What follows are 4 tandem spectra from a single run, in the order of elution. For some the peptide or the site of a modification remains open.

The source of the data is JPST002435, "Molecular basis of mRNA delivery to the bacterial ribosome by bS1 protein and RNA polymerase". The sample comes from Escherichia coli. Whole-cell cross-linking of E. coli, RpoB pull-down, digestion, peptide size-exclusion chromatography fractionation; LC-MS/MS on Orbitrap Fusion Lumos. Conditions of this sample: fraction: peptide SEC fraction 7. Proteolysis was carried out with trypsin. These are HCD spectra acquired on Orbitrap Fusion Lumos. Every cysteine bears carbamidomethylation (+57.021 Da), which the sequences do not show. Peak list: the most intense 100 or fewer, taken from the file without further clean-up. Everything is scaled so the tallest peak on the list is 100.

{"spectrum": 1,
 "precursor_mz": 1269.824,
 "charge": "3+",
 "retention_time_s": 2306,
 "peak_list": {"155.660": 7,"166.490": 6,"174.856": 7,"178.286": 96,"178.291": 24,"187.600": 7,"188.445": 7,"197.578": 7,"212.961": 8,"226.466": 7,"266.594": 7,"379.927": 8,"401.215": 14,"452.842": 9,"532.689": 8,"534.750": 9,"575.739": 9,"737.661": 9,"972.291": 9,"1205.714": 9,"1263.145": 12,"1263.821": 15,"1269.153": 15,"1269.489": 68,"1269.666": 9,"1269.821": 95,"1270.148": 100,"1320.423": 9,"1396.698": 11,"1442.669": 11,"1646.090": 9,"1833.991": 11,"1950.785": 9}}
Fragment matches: none made
Candidate peptides: no peptide assigned

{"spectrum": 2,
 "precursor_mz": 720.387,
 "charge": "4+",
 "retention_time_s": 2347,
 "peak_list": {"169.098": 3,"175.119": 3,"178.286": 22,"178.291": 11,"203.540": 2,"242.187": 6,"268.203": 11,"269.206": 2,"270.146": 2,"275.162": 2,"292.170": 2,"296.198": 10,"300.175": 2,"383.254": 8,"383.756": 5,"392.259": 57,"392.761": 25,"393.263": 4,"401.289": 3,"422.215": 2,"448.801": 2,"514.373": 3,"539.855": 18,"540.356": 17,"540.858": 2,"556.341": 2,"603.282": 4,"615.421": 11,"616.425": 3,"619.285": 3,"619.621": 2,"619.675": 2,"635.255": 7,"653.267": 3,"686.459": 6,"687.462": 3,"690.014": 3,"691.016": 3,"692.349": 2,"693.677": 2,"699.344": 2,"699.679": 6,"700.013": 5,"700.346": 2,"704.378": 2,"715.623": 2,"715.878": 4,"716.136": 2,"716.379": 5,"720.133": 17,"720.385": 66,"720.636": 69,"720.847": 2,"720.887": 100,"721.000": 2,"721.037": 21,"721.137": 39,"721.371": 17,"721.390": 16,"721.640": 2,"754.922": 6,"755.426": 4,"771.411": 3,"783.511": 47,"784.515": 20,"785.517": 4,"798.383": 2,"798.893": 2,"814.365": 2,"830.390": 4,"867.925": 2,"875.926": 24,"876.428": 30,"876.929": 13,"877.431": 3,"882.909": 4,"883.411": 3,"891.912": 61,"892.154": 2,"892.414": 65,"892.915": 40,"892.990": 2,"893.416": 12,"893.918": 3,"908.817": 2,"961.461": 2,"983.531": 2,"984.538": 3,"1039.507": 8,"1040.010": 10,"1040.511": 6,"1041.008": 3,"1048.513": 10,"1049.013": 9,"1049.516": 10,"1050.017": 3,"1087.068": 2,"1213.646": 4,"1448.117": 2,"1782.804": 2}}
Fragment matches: none made
Candidate peptides: unassigned

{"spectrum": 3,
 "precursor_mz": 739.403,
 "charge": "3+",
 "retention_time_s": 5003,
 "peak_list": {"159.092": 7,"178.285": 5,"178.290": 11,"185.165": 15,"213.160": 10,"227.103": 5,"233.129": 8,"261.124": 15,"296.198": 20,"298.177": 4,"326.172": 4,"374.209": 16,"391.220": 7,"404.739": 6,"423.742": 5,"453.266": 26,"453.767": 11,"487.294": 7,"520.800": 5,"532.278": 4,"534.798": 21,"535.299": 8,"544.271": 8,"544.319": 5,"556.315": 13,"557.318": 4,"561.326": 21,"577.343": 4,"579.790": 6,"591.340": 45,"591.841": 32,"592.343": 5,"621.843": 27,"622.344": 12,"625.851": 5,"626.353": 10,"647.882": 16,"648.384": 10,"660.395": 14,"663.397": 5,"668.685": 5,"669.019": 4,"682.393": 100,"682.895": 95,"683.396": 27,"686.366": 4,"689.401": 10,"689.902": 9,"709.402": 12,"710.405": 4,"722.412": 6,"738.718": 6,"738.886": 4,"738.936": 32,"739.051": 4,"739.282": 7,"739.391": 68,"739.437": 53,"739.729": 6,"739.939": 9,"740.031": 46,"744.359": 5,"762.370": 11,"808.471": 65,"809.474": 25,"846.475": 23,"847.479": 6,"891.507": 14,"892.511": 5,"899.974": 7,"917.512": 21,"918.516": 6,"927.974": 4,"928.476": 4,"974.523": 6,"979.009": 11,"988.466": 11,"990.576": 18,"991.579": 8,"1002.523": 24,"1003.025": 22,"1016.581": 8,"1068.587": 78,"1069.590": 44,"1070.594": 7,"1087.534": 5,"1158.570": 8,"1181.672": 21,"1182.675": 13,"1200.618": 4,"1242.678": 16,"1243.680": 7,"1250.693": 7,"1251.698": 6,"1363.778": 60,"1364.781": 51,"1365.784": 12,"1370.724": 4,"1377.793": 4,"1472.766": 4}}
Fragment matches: none made
Candidate peptides: no peptide assigned

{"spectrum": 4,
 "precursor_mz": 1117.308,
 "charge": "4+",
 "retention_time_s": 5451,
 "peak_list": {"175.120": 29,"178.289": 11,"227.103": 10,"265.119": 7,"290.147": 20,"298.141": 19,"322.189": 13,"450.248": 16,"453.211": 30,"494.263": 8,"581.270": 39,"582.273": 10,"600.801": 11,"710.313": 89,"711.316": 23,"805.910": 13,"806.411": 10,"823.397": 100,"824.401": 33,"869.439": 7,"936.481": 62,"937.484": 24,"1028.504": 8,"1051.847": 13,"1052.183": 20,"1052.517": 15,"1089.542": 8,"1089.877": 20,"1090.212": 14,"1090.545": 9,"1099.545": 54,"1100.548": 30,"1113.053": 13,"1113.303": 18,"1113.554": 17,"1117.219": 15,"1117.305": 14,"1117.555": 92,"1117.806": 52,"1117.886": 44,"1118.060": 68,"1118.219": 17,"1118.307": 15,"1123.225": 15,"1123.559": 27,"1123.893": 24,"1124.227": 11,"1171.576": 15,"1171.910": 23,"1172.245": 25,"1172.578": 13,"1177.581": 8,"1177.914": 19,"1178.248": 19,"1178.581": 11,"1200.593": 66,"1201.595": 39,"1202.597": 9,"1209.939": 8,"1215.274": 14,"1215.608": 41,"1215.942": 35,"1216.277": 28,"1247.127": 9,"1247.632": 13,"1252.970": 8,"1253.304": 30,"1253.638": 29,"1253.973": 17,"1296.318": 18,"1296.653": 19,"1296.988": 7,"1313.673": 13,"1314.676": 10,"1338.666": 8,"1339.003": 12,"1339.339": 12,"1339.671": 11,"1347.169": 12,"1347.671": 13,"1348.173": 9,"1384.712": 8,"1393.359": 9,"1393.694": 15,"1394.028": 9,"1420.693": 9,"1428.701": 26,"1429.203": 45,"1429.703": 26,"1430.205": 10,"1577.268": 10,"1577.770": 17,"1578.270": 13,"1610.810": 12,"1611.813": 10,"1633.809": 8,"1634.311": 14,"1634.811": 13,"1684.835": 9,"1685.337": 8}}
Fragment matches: none made
Candidate peptides: no peptide assigned